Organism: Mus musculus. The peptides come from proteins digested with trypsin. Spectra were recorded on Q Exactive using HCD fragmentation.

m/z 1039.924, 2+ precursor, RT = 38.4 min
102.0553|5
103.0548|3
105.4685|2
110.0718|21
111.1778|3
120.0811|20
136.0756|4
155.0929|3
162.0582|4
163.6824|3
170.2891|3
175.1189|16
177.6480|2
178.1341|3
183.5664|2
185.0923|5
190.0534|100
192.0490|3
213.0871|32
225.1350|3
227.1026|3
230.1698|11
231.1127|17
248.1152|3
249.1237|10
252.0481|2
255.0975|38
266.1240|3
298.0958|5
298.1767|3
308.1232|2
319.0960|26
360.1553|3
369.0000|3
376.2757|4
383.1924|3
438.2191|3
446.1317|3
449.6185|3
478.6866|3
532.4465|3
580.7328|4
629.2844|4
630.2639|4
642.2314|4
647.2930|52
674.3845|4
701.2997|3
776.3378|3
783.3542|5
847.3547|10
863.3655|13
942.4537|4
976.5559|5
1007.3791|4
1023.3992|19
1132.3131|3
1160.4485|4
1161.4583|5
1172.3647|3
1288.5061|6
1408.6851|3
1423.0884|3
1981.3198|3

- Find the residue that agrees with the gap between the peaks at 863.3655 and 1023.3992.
  The separation is 160.0337, consistent with cysteine (C) with carbamidomethylation at residue mass 160.0306.

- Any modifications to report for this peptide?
  Yes; acetylation on the N-terminus, oxidation on M1, carbamidomethylation on C10 and carbamidomethylation on C15.

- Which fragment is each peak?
  175.1189 y1 +R, 647.2930 y5, 776.3378 y6 +E, 863.3655 y7 +S, 1023.3992 y8 +C(cam), 1160.4485 y9 +H, 580.7328 y9^2, 1288.5061 y11 +GA, 701.2997 y12^2 +L, 190.0534 b1 +(ac)-M(ox), 319.0960 b2 +E, 629.2844 y5-H2O, 630.2639 y5-NH3, 255.0975 b2-CH4SO, 162.0582 a1, 185.0923 int(PS), 213.0871 int(PD), 227.1026 int(EP), 266.1240 int(GAH), 298.0958 int(HC(cam)), 360.1553 int(FPD), 383.1924 int(PDLG), 102.0553 E immonium, 110.0718 H immonium, 120.0811 F immonium, 1161.4583 y9 isotope

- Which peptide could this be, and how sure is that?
  (ac)-M(ox)EFPDLGAHC(cam)SEPSC(cam)QR, probability 99%

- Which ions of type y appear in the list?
  y1, y5, y6, y7, y8, y9, y11 and y12.

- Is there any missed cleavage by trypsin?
  It has none.

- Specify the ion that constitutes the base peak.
  The ion observed at m/z 190.0534 is b1. It represents the first residue (M), charge 1+.

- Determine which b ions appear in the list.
  b1 and b2.